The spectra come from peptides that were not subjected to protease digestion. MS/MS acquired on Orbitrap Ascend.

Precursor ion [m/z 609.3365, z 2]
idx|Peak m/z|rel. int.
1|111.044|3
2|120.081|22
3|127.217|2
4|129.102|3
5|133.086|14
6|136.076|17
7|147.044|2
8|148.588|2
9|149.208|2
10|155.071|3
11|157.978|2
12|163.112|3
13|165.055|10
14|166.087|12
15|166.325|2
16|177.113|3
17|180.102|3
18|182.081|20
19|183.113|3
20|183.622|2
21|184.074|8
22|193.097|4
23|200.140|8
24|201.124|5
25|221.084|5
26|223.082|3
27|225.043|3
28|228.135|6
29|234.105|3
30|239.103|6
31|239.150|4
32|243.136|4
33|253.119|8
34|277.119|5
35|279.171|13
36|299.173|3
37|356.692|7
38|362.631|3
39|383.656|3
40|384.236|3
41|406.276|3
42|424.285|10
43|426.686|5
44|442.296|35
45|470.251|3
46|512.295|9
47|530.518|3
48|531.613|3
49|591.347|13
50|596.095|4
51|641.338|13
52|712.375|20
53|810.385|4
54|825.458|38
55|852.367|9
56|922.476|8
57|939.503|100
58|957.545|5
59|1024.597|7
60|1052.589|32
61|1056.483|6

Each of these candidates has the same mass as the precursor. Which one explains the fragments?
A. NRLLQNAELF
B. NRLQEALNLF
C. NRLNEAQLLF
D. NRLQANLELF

Best fit: B

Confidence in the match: 0.99
Assigned peaks:
| m/z | ion |
|---|---|
| 166.087 | y1 +F |
| 279.171 | y2 +L |
| 384.236 | b3 +NRL |
| 512.295 | b4 +Q |
| 641.338 | b5 +E |
| 712.375 | b6 +A |
| 356.692 | b6^2 |
| 825.458 | b7 +L |
| 939.503 | b8 +N |
| 470.251 | b8^2 |
| 1052.589 | b9 +L |
| 922.476 | b8-NH3 |
| 1024.597 | a9 |
| 200.140 | internal LN-CO |
| 228.135 | internal LN |
| 299.173 | internal ALN |
| 120.081 | imm F |